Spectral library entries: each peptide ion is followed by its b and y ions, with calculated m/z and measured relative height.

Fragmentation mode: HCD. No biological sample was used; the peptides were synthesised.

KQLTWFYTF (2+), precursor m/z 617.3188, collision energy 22
166.086 51 y1
257.161 2 b2
267.134 87 y2
370.245 11 b3
402.724 3 b6++
430.197 14 y3
471.293 10 b4
484.255 10 b7++
534.779 30 b8++
577.266 9 y4
657.372 23 b5
763.345 5 y5
804.440 48 b6
864.393 3 y6
967.504 100 b7
977.477 1 y7
1068.551 54 b8

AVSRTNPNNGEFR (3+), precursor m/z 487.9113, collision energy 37
171.113 17 b2
175.119 29 y1
226.119 7 y3++
258.145 10 b3
315.172 3 b6++
322.187 72 y2
363.698 3 b7++
414.246 4 b4
417.199 8 y7++
451.230 9 y3
508.251 42 y4
515.294 8 b5
602.794 1 y10++
622.294 56 y5
629.337 100 b6
646.311 73 y11++
695.845 8 y12++
736.337 24 y6
833.390 16 y7
840.432 8 b8
947.433 1 y8
1048.481 4 y9

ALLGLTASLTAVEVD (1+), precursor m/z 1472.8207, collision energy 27
355.234 28 b4
468.318 44 b5
569.366 49 b6
640.403 79 b7
727.435 82 b8
840.519 70 b9
941.567 100 b10
1012.604 65 b11
1111.672 70 b12
1240.715 47 b13

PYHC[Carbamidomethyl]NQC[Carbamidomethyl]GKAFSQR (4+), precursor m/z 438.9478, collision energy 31
175.119 25 y1
195.608 3 y3++
199.595 13 b3++
261.123 3 b2
269.143 5 y4++
279.610 5 b4++
303.178 18 y2
336.632 21 b5++
368.709 9 y6++
390.210 93 y3
397.219 13 y7++
398.182 29 b3
400.661 12 b6++
406.171 3 b10+++
477.235 41 y8++
498.223 27 y12+++
509.187 3 b8++
537.278 84 y4
552.577 17 y13+++
558.213 9 b4
573.234 4 b9++
598.285 12 y10++
608.315 100 y5
672.256 8 b5
678.301 27 y11++
736.410 7 y6
746.830 2 y12++
793.432 13 y7
800.314 5 b6
953.462 7 y8
1017.367 3 b8

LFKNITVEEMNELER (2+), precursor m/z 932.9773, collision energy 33
175.119 14 y1
261.160 6 b2
304.162 4 y2
389.255 6 b3
417.246 6 y3
503.298 36 b4
546.288 3 y4
616.382 13 b5
660.331 6 y5
717.429 3 b6
791.372 15 y6
802.901 20 y13++
816.498 2 b7
876.435 5 y14++
920.414 21 y7
945.540 1 b8
1049.457 45 y8
1148.525 37 y9
1249.573 100 y10
1362.657 37 y11
1476.700 49 y12
1604.795 6 y13

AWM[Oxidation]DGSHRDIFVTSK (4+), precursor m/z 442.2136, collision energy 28
147.113 83 y1
234.145 43 y2
258.124 55 b2
335.193 77 y3
416.223 14 y11+++
434.261 42 y4
454.565 29 y12+++
483.274 10 y8++
503.577 100 y13+++
536.717 34 b9++
551.804 13 y9++
565.603 44 y14+++
581.329 33 y5
593.259 30 b10++
595.320 26 y10++
623.831 75 y11++
666.793 22 b11++
681.344 89 y12++
694.413 13 y6
754.862 43 y13++